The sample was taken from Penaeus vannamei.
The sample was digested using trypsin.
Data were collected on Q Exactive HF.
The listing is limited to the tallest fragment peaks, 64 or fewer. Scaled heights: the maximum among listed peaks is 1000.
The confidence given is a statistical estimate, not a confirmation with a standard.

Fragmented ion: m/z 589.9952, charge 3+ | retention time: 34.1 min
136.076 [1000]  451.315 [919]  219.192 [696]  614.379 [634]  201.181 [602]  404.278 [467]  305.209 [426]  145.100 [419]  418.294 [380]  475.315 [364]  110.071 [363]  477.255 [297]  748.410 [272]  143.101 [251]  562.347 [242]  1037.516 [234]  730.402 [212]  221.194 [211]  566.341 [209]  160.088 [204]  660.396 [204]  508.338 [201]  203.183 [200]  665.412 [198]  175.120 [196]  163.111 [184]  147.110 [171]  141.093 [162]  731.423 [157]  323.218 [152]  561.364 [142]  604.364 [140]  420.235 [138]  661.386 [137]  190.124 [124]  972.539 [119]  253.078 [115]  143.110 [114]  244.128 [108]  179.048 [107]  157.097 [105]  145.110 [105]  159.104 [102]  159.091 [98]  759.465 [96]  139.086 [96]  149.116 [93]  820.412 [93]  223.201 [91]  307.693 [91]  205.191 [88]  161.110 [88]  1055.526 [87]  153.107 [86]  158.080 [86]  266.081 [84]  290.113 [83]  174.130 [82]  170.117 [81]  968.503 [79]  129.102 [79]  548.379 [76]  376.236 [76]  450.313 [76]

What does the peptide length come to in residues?
11 residues long.

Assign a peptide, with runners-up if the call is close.
[+304.2054]-LGEGSYGSVYK[+304.2054]
Chance of being right: 0.99
Next best: nothing close

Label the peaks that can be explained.
Y immonium 136.076
y1 451.315
y2 614.379
intact tag 305.209
b1 418.294
b2 475.315
b5 748.410
b8-H2O 1037.516
b5-H2O 730.402
b3 604.364
b4 661.386
internal GSV 244.128
y2^2 307.693
b8 1055.526
b7 968.503

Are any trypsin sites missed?
It has none.

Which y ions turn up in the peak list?
y1 and y2.

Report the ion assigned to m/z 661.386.
It is b4 at m/z 661.386: the first 4 residues (LGEG), charge 1+.

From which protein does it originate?
non-specific serine/threonine protein kinase (A0A9E8RU48), residues 52 to 62.